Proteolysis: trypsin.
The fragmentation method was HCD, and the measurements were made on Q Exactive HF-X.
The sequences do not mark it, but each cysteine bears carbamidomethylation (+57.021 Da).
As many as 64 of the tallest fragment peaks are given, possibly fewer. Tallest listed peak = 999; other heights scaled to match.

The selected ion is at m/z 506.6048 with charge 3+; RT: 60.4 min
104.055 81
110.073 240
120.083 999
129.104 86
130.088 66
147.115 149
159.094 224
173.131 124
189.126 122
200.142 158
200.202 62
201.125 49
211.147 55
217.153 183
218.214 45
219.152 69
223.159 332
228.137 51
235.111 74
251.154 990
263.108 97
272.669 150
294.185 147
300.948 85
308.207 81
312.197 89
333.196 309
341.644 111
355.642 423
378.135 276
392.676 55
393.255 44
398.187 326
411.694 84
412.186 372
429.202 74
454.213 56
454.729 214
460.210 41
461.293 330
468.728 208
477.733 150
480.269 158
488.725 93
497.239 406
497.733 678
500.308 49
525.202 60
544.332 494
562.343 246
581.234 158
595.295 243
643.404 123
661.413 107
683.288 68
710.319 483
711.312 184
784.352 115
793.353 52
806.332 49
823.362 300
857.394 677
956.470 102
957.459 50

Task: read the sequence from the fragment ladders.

Given a precursor m/z of 506.6048 and a charge of 3+, the neutral mass equals 1516.793 Da.

y series from the C-terminal end, starting value H2O + H+ (19.018):
y1 147.115: +128.097 = K
y2 333.196: +186.081 = W
y3 480.269: +147.073 = F
y4 595.295: +115.026 = D
y5 710.319: +115.024 = D
y6 857.394: +147.075 = F
y7 956.470: +99.076 = V
Subtract the last y ion from the whole peptide (MH+): 561.33 = residues left unassigned

b series | from N-terminus | start H+ (1.007):
b2 251.154: +250.147 = possibly H + L/I
b4 461.293: +210.139 = possibly L/I + P
b5 562.343: +101.050 = T
b6 661.413: +99.070 = V

From these steps alone: <250.147><210.139>TVFDDFWK.

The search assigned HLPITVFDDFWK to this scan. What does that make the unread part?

HL accounts for the 250.147 gap (calc. 250.143).
PI accounts for the 210.139 gap (calc. 210.137).
Calculated mass 1516.771 Da; observed 1516.793 Da.

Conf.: 0.99
Matched peaks: 110.073 immonium H | 120.083 immonium F | 129.104 y1-H2O | 130.088 y1-NH3 | 147.115 y1 | 159.094 immonium W | 173.131 int TV-CO | 201.125 int TV | 211.147 int LP | 223.159 a2 | 235.111 int FD-CO | 251.154 b2 | 263.108 int FD | 272.669 b5-H2O 2+ | 294.185 int PIT-H2O | 312.197 int PIT | 333.196 y2 | 378.135 int FDD | 429.202 y6 2+ | 461.293 b4 | 480.269 y3 | 525.202 int FDDF | 544.332 b5-H2O | 562.343 b5 | 595.295 y4 | 643.404 b6-H2O | 661.413 b6 | 710.319 y5 | 857.394 y6 | 956.470 y7